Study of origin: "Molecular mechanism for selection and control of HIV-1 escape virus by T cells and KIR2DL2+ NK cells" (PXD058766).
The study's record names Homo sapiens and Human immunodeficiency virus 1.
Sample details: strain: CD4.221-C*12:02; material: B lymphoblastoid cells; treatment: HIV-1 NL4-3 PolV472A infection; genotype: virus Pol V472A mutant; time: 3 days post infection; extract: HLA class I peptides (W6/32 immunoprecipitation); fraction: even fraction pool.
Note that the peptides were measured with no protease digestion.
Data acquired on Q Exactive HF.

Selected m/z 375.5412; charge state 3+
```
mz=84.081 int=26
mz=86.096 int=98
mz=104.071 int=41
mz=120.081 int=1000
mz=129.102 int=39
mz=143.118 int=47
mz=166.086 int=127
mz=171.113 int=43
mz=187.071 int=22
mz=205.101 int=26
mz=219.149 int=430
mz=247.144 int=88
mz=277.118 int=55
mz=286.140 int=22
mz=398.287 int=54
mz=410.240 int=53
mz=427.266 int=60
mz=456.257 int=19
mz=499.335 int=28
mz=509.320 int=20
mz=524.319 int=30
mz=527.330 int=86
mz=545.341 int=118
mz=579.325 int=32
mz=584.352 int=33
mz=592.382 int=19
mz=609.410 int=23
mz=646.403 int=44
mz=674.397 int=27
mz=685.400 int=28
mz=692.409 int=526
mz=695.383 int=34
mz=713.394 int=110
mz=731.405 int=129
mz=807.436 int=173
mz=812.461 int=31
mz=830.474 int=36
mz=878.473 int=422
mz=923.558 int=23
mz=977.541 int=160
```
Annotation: imm K-17 at 84.081 | imm L/I at 86.096 | imm F at 120.081 | internal VA-28 at 143.118 | y1 at 166.086 | internal VA at 171.113 | internal AD at 187.071 | a2 at 219.149 | b2 at 247.144 | y2-18 at 277.118 | internal VAD at 286.140 | internal LRK at 398.287 | internal ADLR at 456.257 | internal LRKE at 527.330 | y4 at 579.325 | y5-18 at 674.397 | y5 at 692.409 | y6 at 807.436 | y7 at 878.473 | y8 at 977.541
Putative IDs:
#1 FVADLRKEF (confidence 99%)
Modified residues: none | Molecular formula: C53H81N13O14 | Monoisotopic mass: 1123.6026 Da | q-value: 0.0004 | Protein: Phosphomannomutase 2 (PMM2, O15305) | Position in protein: 157-165 | Taxon: Homo sapiens | Order not shown by the fragments: R6-E8